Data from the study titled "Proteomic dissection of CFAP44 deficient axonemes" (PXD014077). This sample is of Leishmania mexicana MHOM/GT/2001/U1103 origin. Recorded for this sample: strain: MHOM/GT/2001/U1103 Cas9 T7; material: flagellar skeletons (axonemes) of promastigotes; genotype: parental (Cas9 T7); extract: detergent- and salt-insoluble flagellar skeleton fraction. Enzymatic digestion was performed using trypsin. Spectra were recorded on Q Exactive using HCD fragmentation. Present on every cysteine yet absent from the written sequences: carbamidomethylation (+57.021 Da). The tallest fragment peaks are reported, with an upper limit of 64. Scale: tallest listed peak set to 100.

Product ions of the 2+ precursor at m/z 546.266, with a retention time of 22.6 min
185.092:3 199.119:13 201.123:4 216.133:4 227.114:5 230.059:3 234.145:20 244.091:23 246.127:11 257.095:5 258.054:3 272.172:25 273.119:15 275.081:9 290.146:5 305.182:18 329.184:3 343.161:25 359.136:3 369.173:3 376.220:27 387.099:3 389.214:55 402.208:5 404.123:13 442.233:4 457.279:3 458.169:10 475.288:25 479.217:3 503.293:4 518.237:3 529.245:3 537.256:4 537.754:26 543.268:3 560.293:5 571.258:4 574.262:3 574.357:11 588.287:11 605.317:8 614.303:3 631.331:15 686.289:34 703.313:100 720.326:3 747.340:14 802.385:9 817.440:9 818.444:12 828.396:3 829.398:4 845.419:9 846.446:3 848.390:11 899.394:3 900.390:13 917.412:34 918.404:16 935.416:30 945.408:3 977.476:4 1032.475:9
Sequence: RSTGWDVDR, probability 99%
Modified residues: none
Theoretical neutral mass: 1090.5156 Da
Explained intensity: 55%
Backbone bonds with an ion: 8 of 8
Source protein: Uncharacterized protein (LMXM_23_0080, E9AW08)
Protein positions: 134-142
Neutral mass: 1090.517 Da
Marked peaks: 290.15 y2, 389.21 y3, 747.34 y6, 848.39 y7, 935.42 y8, 402.21 b4, 588.29 b5, 703.31 b6, 802.39 b7, 917.41 b8, 273.12 y2-17, 918.40 y8-17, 227.11 b2-17, 571.26 b5-17, 686.29 b6-17, 343.16 b6-18^2, 899.39 b8-18, 900.39 b8-17, 560.29 a5, 537.26 prec-18^2, 537.75 prec-17^2, 359.14 GWD internal